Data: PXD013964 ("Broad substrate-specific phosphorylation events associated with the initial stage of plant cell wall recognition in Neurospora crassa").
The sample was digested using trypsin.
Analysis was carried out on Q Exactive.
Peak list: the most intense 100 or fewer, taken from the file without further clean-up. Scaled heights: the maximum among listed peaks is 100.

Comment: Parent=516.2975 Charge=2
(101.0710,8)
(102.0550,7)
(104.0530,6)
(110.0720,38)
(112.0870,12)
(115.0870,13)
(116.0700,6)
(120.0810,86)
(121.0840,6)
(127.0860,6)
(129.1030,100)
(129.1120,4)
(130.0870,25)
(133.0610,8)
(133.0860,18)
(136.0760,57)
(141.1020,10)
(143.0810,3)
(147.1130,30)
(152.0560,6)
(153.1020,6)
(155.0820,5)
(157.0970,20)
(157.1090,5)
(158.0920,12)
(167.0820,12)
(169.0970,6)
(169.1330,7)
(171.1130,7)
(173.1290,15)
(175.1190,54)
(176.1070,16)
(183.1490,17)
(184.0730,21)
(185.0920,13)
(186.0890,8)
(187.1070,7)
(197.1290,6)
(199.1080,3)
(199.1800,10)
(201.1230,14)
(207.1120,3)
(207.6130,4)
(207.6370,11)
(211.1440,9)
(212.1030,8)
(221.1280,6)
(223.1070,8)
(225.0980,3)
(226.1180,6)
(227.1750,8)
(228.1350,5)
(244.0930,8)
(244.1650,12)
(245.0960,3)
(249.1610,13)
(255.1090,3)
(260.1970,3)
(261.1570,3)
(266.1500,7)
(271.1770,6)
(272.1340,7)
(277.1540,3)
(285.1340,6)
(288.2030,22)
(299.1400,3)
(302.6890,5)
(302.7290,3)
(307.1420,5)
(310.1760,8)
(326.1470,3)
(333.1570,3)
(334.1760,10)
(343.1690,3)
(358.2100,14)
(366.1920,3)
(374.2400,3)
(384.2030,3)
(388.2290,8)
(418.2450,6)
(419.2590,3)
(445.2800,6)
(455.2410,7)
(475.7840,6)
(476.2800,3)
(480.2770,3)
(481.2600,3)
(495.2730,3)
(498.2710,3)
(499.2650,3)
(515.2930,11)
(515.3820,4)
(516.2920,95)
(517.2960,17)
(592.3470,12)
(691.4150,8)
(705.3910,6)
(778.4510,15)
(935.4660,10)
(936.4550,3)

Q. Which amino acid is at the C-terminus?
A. K (lysine).

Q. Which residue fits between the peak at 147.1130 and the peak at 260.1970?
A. The interval measures 113.0840 and matches leucine or isoleucine (L/I), residue mass 113.0841.

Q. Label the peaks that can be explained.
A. {"120.08": "Imm-F", "121.08": "Imm-F iso1", "129.10": "a2", "130.09": "y1-NH3", "147.11": "y1", "157.10": "b2", "260.20": "y2", "333.16": "int(FAN)", "334.18": "int(SVF)", "374.24": "y3", "445.28": "y4", "592.35": "y5", "691.42": "y6", "778.45": "y7"}

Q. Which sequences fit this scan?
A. GVPSVFANLK
Confidence: very high, 99%

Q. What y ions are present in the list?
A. y1, y2, y3, y4, y5, y6 and y7.